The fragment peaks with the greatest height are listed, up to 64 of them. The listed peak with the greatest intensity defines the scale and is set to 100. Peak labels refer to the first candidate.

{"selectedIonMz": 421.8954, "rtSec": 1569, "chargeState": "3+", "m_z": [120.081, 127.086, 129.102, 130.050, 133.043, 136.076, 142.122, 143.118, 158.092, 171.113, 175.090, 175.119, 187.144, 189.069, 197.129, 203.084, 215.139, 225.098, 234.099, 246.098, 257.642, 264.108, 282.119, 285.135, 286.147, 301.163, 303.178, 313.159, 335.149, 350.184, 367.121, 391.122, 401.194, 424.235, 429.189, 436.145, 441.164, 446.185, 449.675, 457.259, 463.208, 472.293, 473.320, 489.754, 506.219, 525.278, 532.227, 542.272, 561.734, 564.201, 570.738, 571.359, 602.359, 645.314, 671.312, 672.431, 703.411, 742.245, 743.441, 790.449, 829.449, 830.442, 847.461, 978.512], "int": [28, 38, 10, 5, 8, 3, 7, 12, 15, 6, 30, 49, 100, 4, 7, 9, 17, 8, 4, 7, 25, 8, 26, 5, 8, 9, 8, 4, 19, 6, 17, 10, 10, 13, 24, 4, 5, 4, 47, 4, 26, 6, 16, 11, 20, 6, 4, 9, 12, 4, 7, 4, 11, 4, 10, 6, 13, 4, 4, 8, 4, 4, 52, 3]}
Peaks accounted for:
- y1-NH3, 158.092
- y1, 175.119
- a2, 187.144
- b2-H2O, 197.129
- b2, 215.139
- y8++, 424.235
- y4, 473.320
- y9++, 489.754
- y10++, 525.278
- y7, 790.449
- y8-H2O, 829.449
- y8-NH3, 830.442
- y8, 847.461
- y9, 978.512
Interpretation: TIAMGTTDGLKR
Confidence: 0.99
Could also be: none close
Modified residues: none
Elemental formula: C52H94N16O18S
Calculated mass: 1262.6653 Da
Precursor mass error: -0.7 ppm
Share of listed intensity explained: 35%
Backbone bonds with an ion: 6 of 11
Protein: ATP synthase subunit beta (atpD, Q5ZRA1)
Position in protein: 52-63
Observed mass: 1262.664 Da

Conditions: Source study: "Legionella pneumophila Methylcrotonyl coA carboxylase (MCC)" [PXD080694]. Species listed for the study: Legionella pneumophila subsp. pneumophila and Legionella pneumophila subsp. pneumophila str. Philadelphia 1. Experimental condition: strain: Philadelphia 1 (ATCC 33152); extract: StrepXT affinity purification, SDS-PAGE gel band. Enzymatic digestion was performed using trypsin. Data were collected on Orbitrap Exploris 240.